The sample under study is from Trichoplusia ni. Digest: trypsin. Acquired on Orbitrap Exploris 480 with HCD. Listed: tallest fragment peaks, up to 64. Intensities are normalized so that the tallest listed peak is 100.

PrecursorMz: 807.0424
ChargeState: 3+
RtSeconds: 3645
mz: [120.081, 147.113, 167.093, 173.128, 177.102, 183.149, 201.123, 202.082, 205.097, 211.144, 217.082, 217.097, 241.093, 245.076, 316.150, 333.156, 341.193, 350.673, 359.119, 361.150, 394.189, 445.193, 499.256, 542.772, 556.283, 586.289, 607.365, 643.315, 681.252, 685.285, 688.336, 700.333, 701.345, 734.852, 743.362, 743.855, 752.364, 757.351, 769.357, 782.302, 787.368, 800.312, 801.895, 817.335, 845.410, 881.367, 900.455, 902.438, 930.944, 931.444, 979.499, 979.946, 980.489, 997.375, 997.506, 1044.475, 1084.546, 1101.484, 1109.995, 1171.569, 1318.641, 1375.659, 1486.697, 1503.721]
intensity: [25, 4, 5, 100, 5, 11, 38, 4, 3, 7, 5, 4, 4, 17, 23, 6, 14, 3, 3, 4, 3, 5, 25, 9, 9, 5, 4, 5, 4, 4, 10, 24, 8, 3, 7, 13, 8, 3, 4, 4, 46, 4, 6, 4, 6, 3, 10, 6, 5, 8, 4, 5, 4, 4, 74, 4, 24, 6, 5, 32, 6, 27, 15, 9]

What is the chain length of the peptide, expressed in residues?
Its length is 23 residues.

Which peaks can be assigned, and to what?
120.081	immonium F
147.113	y1
173.128	a2
177.102	int. GF-CO
183.149	int. PL-CO
201.123	b2
202.082	int. NS
205.097	int. GF
211.144	int. PL
217.082	int. DE-CO
245.076	int. DE
316.150	b3
333.156	int. QGF
341.193	y2
350.673	y6++
359.119	int. DEN
394.189	y7++
445.193	b4
499.256	y9++
542.772	y10++
556.283	y4
586.289	y11++
643.315	y5
688.336	y13++
700.333	y6
743.362	y14-H2O++
743.855	y14-NH3++
752.364	y14++
769.357	y7-H2O
787.368	y7
800.312	b8-NH3
801.895	y15++
817.335	b8
845.410	y16++
900.455	y8
902.438	y17++
930.944	y18++
931.444	y18++ isotope
979.499	y9-H2O
980.489	y9-NH3
997.506	y9
1084.546	y10
1101.484	b11
1109.995	y21++
1171.569	y11
1318.641	y12
1375.659	y13
1486.697	y14-NH3
1503.721	y14

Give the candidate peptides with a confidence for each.
SLDENGNSVQGFSSPLSGSSQH[+57.0215]K
Confidence in the match: strong, 90%

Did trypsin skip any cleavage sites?
No missed sites.

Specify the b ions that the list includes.
b2, b3, b4, b8 and b11.

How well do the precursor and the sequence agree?
Calculated m/z: 807.0422; error: +0.3 ppm.